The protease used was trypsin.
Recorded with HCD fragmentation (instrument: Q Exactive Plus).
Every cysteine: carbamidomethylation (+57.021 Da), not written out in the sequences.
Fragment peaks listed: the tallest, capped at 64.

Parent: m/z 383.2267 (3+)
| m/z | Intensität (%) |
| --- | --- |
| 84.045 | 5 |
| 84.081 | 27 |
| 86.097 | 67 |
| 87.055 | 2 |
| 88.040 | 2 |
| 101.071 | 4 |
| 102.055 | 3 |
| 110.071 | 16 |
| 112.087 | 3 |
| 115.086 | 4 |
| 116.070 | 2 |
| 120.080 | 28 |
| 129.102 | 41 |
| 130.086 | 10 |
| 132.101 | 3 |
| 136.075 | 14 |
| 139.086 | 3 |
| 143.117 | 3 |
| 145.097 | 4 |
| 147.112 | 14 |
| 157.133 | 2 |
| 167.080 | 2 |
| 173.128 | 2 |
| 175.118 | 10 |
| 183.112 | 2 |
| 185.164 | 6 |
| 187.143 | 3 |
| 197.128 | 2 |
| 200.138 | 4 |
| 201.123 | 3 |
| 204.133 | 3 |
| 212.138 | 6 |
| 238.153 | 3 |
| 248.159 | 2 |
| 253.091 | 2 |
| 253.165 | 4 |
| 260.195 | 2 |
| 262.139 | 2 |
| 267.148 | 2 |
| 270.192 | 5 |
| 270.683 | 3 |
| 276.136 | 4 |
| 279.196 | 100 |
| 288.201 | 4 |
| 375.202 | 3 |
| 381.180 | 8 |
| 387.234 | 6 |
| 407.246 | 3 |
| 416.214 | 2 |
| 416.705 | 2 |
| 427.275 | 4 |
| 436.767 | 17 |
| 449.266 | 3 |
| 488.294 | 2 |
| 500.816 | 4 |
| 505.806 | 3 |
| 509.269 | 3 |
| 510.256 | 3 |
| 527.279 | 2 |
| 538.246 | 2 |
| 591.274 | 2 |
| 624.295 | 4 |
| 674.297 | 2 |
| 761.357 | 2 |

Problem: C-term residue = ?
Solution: Arginine, written R.

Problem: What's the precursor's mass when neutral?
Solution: By the relation M = (m/z − 1.00728) × 3, M is 1146.658 Da.

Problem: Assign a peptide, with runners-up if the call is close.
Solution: M(ox)KVTDIRIR
Probability correct: 95%
Other candidates: none found

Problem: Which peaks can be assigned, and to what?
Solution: immonium K-NH3 (84.081) | immonium L/I (86.097) | immonium D (88.040) | immonium R-NH3 (112.087) | internal VT-CO (173.128) | y1 (175.118) | internal VT-H2O (183.112) | internal VT (201.123) | b2-CH4SO (212.138) | y2-H2O (270.192) | y4-NH3++ (270.683) | b2 (276.136) | y4++ (279.196) | y2 (288.201) | b3 (375.202) | y6++ (387.234) | y3-NH3 (427.275) | y7++ (436.767) | y8++ (500.816) | b5-CH4SO (527.279) | b5 (591.274)

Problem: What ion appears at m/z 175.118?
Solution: That's y1 at m/z 175.118, in other words the last residue (R), charge 1+.

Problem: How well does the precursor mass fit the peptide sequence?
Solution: Calculated m/z: 383.2254; error: +3.4 ppm.

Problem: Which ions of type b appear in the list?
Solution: b2, b3 and b5.

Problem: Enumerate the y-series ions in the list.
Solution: y1, y2, y4, y6, y7 and y8.